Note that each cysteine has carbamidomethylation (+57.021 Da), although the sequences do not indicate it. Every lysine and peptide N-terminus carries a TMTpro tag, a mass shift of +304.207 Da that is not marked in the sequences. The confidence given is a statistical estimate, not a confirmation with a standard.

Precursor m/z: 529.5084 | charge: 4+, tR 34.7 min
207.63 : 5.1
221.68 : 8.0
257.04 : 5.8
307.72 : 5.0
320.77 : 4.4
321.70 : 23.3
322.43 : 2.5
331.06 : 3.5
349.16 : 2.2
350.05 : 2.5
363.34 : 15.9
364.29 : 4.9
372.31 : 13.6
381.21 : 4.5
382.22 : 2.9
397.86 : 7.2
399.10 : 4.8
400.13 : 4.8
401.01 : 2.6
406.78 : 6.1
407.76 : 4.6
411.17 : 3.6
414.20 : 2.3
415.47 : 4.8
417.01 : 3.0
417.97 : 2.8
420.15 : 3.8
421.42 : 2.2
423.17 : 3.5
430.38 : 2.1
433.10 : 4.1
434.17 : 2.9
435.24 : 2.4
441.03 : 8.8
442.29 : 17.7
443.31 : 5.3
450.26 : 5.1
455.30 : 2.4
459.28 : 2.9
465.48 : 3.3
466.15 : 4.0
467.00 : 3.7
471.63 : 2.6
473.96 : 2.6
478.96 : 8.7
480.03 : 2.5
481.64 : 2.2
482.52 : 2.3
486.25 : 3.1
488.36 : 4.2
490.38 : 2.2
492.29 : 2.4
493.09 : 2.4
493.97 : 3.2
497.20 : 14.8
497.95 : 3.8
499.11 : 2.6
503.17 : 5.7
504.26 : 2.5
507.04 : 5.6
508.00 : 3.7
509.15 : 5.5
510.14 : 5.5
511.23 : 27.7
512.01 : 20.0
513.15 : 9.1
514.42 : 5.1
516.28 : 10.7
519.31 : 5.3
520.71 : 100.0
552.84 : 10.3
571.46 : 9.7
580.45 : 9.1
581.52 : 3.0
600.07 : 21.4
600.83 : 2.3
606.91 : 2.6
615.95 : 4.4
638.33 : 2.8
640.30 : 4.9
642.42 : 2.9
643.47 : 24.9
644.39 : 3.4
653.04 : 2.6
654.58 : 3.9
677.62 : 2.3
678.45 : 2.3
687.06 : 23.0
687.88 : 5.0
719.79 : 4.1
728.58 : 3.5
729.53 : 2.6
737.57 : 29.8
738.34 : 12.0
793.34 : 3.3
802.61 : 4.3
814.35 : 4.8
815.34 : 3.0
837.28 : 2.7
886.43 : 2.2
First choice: HAETSSGGQAASSHEQAR
Confidence: 99%
Modifications: only the fixed ones; Formula: C78[13C]7H136N28[15N]2O33; Calculated monoisotopic mass: 2114.0062 Da; Error: -0.8 ppm; Share of listed intensity explained: 32%; Cleavages seen: 10 of 17; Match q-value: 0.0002; Neutral mass: 2114.004 Da; Order not fixed by the main ion series: A2-E3, E15-R18
Fragment ions: {"y4": 503.17, "y5": 640.30, "y7": 814.35, "y9++": 478.96, "y12++": 600.07, "y13++": 643.47, "y14++": 687.06, "y15++": 737.57, "b1": 442.29, "b1++": 221.68, "b3++": 321.70, "b4++": 372.31, "b8++": 516.28, "b9++": 580.45, "y11++ or b9-H2O++": 571.46, "b1 M+1": 443.31, "y4 M+1": 504.26, "y7 M+1": 815.34}

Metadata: organism=Homo sapiens. Sample details: strain: HEK293A; material: cells; extract: streptavidin pulldown of biotinylated proteins; multiplexed conditions: Galphaq(Q209L)-TurboID, Galphaq(wild type)-TurboID, TurboID-CaaX control. Proteolytic enzyme: trypsin. Instrument: Orbitrap Fusion; fragmentation: CID. Fragment masses are of low resolution, good to about 0.5 m/z.